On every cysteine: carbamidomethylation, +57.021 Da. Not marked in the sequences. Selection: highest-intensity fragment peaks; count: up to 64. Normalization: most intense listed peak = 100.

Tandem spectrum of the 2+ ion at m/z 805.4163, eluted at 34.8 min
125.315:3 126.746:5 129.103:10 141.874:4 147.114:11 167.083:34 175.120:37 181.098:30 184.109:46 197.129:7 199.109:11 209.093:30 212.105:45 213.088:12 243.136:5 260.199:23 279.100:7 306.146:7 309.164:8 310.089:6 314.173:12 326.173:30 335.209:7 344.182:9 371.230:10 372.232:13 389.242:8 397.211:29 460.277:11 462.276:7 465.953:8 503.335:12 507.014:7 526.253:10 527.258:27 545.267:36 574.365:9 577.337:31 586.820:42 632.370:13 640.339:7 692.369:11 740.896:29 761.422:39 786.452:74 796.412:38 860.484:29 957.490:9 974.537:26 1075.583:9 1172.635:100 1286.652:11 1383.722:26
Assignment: EPPNPTNVEESLKR
Confidence: 99%
PTMs: none
Chemical formula: C68H112N20O25
Calculated monoisotopic mass: 1608.8107 Da
Backbone bonds with an ion: 10 of 13
Protein: Tropomodulin-3 (TMOD3, Q9NYL9)
Observed mass: 1608.818 Da
Labelled peaks: 175.120 y_1 | 184.109 internal-PN-CO | 199.109 a_2 | 209.093 b_2-H2O | 212.105 internal-PN | 306.146 b_3-H2O | 503.335 y_4 | 586.820 y_10^2 | 632.370 y_5 | 692.369 y_12^2 | 740.896 y_13^2 | 761.422 y_6 | 796.412 p-H2O^2 | 860.484 y_7 | 974.537 y_8 | 1075.583 y_9 | 1172.635 y_10 | 1383.722 y_12

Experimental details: Species: Homo sapiens. Fragmented using HCD.